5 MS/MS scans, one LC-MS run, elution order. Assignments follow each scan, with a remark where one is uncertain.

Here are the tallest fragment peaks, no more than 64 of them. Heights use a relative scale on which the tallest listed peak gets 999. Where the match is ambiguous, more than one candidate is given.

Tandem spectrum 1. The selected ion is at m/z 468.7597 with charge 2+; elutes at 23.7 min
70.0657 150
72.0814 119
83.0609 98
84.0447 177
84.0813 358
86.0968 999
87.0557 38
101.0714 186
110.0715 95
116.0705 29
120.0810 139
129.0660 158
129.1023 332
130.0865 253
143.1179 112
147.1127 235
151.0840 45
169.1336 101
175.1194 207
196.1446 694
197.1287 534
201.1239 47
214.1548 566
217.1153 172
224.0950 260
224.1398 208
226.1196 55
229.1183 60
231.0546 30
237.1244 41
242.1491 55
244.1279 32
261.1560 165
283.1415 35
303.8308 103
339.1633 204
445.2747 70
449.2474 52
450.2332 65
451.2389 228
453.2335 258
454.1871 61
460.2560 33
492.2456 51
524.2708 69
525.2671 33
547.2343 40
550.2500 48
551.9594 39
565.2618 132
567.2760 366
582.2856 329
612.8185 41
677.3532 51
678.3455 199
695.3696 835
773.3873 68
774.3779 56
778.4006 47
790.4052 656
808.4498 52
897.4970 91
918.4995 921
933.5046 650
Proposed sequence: QIIDAINK plus a sodium ion in place of a proton (+21.982 Da), site not determined [0.90]
Ion assignments: 84.0447 = immonium Q-17, 84.0813 = immonium K-17, 86.0968 = immonium L/I, 87.0557 = immonium N, 101.0714 = a1, 129.1023 = y1-18, 130.0865 = y1-17, 147.1127 = y1, 214.1548 = a2, 224.1398 = b2-18, 242.1491 = b2, 244.1279 = y2-17, 261.1560 = y2, 445.2747 = y4, 492.2456 = b4, 565.2618 = y5-17, 582.2856 = y5, 677.3532 = y6-18, 678.3455 = y6-17, 695.3696 = y6, 773.3873 = b7-17, 790.4052 = b7, 808.4498 = y7

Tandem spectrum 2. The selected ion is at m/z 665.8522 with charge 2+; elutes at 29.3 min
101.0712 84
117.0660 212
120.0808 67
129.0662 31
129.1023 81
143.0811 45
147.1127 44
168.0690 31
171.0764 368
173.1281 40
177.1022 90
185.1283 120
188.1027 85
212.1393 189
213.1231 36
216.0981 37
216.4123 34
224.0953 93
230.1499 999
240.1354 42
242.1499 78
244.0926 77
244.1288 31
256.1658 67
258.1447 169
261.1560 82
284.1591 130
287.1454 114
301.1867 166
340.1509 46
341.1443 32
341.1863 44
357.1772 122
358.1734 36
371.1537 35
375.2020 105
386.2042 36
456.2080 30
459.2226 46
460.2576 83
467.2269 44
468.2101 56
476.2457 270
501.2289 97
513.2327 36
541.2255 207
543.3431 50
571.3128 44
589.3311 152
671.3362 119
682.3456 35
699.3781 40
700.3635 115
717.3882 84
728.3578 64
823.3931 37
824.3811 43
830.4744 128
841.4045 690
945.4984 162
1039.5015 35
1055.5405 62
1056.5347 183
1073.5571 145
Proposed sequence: [Carbamidomethyl]-SLQDLQLTNNK [0.65]; else none of these [0.35]
Ion assignments: 101.0712 = immonium Q, 117.0660 = a1, 129.1023 = y1-18, 147.1127 = y1, 188.1027 = internal TN-28, 216.0981 = internal TN, 230.1499 = a2, 240.1354 = b2-18, 242.1499 = internal LQ, 244.0926 = internal QD, 244.1288 = y2-17, 258.1447 = b2, 261.1560 = y2, 357.1772 = internal LQD, 358.1734 = y3-17, 375.2020 = y3, 386.2042 = b3, 459.2226 = y4-17, 476.2457 = y4, 501.2289 = b4, 589.3311 = y5, 699.3781 = y6-18, 700.3635 = y6-17, 717.3882 = y6, 830.4744 = y7, 945.4984 = y8, 1055.5405 = y9-18, 1056.5347 = y9-17, 1073.5571 = y9

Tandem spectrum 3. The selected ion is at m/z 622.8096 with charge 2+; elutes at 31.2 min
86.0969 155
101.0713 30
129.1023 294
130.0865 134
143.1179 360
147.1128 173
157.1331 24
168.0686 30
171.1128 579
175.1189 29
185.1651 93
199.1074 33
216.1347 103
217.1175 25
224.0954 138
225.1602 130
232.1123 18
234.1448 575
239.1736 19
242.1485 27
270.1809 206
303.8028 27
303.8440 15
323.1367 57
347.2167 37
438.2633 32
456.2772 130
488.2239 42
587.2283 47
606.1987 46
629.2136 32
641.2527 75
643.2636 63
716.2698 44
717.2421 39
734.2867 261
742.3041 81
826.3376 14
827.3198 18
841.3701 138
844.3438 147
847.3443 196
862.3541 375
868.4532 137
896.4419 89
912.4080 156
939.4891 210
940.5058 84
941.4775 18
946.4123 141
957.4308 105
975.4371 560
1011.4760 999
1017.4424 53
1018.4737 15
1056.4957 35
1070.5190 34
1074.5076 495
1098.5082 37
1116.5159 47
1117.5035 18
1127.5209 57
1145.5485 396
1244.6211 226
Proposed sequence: VAVIQFSEDSK with a sodium ion in place of a proton (+21.982 Da) (unlocalised) [0.90]
Ion assignments: 86.0969 = immonium L/I, 101.0713 = immonium Q, 129.1023 = y1-18, 130.0865 = y1-17, 143.1179 = a2, 147.1128 = y1, 171.1128 = b2, 216.1347 = y2-18, 217.1175 = y2-17, 234.1448 = y2, 242.1485 = internal IQ, 270.1809 = b3, 488.2239 = y8^2, 587.2283 = y5, 844.3438 = y7-18, 862.3541 = y7, 868.4532 = a8, 896.4419 = b8, 957.4308 = y8-18, 975.4371 = y8, 1011.4760 = b9, 1056.4957 = y9-18, 1070.5190 = a10, 1074.5076 = y9, 1098.5082 = b10, 1145.5485 = y10, 1244.6211 = precursor

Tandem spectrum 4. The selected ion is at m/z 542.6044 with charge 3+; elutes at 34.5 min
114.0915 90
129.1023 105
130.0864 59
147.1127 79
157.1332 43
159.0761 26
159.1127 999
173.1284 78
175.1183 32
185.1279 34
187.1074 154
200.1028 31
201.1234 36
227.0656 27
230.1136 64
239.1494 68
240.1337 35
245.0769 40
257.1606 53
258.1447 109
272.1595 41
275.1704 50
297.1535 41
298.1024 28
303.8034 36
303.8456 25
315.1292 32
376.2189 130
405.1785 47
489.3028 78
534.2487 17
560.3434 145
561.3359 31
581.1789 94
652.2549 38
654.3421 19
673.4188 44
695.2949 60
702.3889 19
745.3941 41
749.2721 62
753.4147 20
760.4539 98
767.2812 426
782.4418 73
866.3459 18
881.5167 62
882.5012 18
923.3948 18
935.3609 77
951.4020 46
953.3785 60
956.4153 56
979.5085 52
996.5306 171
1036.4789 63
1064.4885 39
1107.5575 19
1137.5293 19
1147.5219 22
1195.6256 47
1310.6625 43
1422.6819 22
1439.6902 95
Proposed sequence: SVEDAQDVSLALTQK with a sodium ion in place of a proton (+21.982 Da); the site is not settled [0.90]
Ion assignments: 129.1023 = y1-18, 130.0864 = y1-17, 147.1127 = y1, 157.1332 = internal LA-28, 159.1127 = a2, 173.1284 = internal SL-28, 185.1279 = internal LA, 187.1074 = b2, 200.1028 = internal AQ, 201.1234 = internal SL, 227.0656 = internal ED-18, 230.1136 = internal TQ, 245.0769 = internal ED, 257.1606 = y2-18, 258.1447 = y2-17, 272.1595 = y5-17^2, 275.1704 = y2, 315.1292 = internal DAQ, 376.2189 = y3, 489.3028 = y4, 560.3434 = y5, 673.4188 = y6, 749.2721 = b7-18, 760.4539 = y7, 767.2812 = b7, 866.3459 = b8, 935.3609 = b9-18, 953.3785 = b9, 979.5085 = y9-17, 996.5306 = y9, 1107.5575 = y10-17, 1195.6256 = y11, 1310.6625 = y12, 1422.6819 = y13-17, 1439.6902 = y13

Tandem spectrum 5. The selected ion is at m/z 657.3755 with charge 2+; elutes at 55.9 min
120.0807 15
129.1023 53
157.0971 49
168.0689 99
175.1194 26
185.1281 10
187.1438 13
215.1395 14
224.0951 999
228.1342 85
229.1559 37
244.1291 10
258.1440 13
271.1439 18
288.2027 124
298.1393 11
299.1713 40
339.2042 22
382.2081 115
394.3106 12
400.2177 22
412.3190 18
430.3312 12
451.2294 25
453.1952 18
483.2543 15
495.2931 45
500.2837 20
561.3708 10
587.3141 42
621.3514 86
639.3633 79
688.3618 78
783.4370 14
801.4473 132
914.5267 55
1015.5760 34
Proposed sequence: [Carbamyl]-IAATILTSPDLR [0.90]
Ion assignments: 129.1023 = a1, 157.0971 = b1, 175.1194 = y1, 228.1342 = b2, 244.1291 = internal AAT, 288.2027 = y2, 299.1713 = b3, 382.2081 = b4-18, 400.2177 = b4, 483.2543 = y4-17, 495.2931 = b5-18, 500.2837 = y4, 587.3141 = y5, 688.3618 = y6, 783.4370 = y7-18, 801.4473 = y7, 914.5267 = y8, 1015.5760 = y9

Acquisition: Derived from Mus musculus. Conditions of this sample: strain: C57BL/6; material: knee joint cartilage; health: osteoarthritis (anterior cruciate ligament transection). enzyme=trypsin. Acquisition instrument: Q Exactive HF.